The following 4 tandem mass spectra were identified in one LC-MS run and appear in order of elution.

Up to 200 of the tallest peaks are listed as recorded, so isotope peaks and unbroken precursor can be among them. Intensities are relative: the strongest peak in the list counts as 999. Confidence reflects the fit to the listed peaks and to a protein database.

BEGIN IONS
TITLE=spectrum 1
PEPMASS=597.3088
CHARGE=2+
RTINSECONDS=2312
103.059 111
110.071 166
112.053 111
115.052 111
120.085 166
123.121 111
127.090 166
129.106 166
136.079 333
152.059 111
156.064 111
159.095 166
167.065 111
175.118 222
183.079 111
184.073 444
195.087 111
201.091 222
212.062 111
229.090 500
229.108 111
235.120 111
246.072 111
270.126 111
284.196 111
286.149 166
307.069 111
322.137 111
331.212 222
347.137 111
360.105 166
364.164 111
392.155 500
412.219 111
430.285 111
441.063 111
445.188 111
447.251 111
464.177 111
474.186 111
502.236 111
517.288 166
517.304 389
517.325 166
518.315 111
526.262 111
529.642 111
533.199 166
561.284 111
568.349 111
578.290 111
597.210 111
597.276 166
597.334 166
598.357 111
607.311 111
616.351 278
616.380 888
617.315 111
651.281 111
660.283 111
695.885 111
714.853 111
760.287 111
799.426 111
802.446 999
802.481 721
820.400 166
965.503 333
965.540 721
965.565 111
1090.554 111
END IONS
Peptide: NNYWVSVGVR
Estimated confidence: very high
Elemental formula: C54H80N16O15; Monoisotopic mass: 1192.5989 Da; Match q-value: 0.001
Interpreted peaks:
mz,ion
175.118,y1
201.091,a2
212.062,b2-NH3
229.090,b2
331.212,y3
364.164,a3
392.155,b3
430.285,y4
517.304,y5
518.315,y5 iso1
616.380,y6
660.283,b5-NH3
802.446,y7
965.503,y8

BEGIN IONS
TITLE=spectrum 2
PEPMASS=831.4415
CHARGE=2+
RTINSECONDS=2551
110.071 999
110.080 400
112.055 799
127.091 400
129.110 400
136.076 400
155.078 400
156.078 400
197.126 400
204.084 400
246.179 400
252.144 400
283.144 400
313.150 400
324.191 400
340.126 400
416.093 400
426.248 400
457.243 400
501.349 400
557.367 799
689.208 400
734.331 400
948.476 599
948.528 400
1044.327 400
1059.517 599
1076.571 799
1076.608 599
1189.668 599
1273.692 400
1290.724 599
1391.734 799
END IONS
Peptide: AAGATTIQFDEPTLVK
Estimated confidence: high
Elemental formula: C74H120N18O25; Monoisotopic mass: 1660.8672 Da; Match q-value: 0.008
Interpreted peaks:
mz,ion
246.179,y2
557.367,y5
948.528,y8
1059.517,y9-NH3
1076.571,y9
1189.668,y10
1273.692,y11-NH3
1290.724,y11
1391.734,y12

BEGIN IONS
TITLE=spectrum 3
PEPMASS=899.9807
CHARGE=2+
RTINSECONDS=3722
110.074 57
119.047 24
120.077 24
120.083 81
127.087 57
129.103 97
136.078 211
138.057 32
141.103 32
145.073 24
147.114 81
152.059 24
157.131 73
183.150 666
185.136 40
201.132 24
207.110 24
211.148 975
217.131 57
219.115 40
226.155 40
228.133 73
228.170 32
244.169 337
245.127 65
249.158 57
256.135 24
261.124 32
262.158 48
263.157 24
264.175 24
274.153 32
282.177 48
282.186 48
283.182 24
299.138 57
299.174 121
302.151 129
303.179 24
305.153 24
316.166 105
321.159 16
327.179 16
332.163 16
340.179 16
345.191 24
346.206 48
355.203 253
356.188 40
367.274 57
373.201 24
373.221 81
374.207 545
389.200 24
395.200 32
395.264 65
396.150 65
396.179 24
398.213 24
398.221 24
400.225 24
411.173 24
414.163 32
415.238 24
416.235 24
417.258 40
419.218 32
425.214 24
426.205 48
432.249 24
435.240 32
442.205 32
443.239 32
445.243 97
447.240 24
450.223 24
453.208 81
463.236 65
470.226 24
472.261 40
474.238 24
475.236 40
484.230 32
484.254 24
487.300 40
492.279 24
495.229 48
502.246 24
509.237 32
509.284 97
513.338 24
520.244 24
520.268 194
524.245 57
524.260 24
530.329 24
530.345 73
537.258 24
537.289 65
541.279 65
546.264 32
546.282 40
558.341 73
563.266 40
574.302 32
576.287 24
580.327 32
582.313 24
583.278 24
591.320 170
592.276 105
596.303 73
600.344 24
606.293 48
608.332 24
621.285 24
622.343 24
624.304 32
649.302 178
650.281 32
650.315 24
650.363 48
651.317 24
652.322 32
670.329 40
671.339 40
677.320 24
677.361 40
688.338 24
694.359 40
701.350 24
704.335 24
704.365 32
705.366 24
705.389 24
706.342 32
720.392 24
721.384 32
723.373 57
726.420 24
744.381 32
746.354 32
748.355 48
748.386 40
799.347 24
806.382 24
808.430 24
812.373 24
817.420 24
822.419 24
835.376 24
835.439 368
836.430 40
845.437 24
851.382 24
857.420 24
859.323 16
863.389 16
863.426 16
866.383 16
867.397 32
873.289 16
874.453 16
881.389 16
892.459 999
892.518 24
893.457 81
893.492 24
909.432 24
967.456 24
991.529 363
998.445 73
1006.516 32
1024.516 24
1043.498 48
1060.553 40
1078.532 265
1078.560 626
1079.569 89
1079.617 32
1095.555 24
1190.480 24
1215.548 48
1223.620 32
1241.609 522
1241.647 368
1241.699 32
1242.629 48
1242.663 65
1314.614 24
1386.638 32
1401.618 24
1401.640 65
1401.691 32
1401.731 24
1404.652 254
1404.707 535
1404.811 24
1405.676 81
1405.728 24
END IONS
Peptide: LAPLYYSVGPFAFEPK
Estimated confidence: very high
Elemental formula: C90H127N17O22; Monoisotopic mass: 1797.9342 Da; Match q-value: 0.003
Interpreted peaks:
mz,ion
120.083,immonium F
129.103,y1-H2O
136.078,immonium Y
147.114,y1
157.131,a2
183.150,internal PL-CO
185.136,b2
211.148,internal PL
217.131,internal PF-CO
219.115,internal FA
226.155,y2-H2O
244.169,y2
245.127,internal PF
264.175,b3-H2O
282.177,b3
282.186,internal APL
302.151,internal GPF
316.166,internal PFA
355.203,y3-H2O
356.188,y3-NH3
367.274,a4
373.221,y3
374.207,internal PLY
395.264,b4
414.163,internal YYS
445.243,internal APLY
463.236,internal PFAF
495.229,internal FAFE
520.268,y4
530.329,a5
558.341,b5
574.302,y5-NH3
591.320,y5
592.276,internal PFAFE
624.304,internal PLYYS
694.359,y12-NH3++
720.392,y6-H2O
721.384,b6
723.373,internal PLYYSV
808.430,b7
817.420,y7-H2O
835.439,y7
836.430,y7 iso1
874.453,y8-H2O
892.459,y8
893.457,y8 iso1
991.529,y9
1060.553,y10-H2O
1078.560,y10
1079.569,y10 iso1
1223.620,y11-H2O
1241.609,y11
1242.629,y11 iso1
1386.638,y12-H2O
1404.707,y12
1405.728,y12 iso1

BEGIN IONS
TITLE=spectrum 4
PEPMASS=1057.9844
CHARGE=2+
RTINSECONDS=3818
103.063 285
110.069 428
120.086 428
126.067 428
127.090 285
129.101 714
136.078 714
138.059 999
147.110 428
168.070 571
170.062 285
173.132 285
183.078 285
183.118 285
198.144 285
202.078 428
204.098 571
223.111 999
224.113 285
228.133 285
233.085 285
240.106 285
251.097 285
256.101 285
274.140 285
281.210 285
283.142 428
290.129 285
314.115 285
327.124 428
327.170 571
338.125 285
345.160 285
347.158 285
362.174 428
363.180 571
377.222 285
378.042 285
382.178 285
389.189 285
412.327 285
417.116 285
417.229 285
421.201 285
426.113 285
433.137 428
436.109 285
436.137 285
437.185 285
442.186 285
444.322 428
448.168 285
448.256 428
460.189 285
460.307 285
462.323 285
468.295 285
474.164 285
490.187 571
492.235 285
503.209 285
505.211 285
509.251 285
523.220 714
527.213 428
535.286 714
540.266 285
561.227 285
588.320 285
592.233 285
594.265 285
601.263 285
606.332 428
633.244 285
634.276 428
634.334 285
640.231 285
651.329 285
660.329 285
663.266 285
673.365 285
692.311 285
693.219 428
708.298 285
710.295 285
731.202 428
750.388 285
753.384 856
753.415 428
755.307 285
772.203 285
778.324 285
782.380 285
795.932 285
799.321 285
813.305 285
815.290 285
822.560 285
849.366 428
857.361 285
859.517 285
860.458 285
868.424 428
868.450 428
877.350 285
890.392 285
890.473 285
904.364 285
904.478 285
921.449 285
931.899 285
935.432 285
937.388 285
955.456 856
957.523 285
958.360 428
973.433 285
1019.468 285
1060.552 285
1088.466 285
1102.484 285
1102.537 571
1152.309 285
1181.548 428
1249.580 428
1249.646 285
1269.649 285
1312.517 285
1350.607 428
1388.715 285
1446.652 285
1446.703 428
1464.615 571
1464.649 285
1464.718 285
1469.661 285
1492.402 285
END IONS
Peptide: SYSNAQNTFFSDFASAMVK
Estimated confidence: very high
Elemental formula: C94H135N23O31S; Monoisotopic mass: 2113.9415 Da; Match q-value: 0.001
Interpreted peaks:
mz,ion
129.101,y1-H2O
136.078,immonium Y
147.110,y1
223.111,a2
224.113,a2 iso1
233.085,b2-H2O
251.097,b2
338.125,b3
377.222,y3
382.178,internal FFS
389.189,internal SAMV
448.256,y4
505.211,b5-H2O
523.220,b5
535.286,y5
588.320,y6-H2O
606.332,y6
633.244,b6-H2O
753.384,y7
849.366,b8-NH3
868.424,y8
955.456,y9
1102.537,y10
1249.580,y11
1350.607,y12
1446.703,y13-H2O
1464.649,y13

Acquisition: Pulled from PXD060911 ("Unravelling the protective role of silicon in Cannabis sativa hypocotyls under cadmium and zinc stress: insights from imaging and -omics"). The biological material was derived from Cannabis sativa. The study asks how cadmium and zinc stress affect bast fibre formation in young hemp hypocotyls, and whether silicon protects against them. Plants were grown as control, silicon alone, cadmium, cadmium plus silicon, zinc, and zinc plus silicon, with 4 biological replicates each. Hypocotyl cell wall proteins were extracted in fractions and analysed by proteomics alongside microscopy. The sample: material: hypocotyl; treatment: control. Digestion protease: trypsin. Run on TripleTOF 6600, fragmented with CID.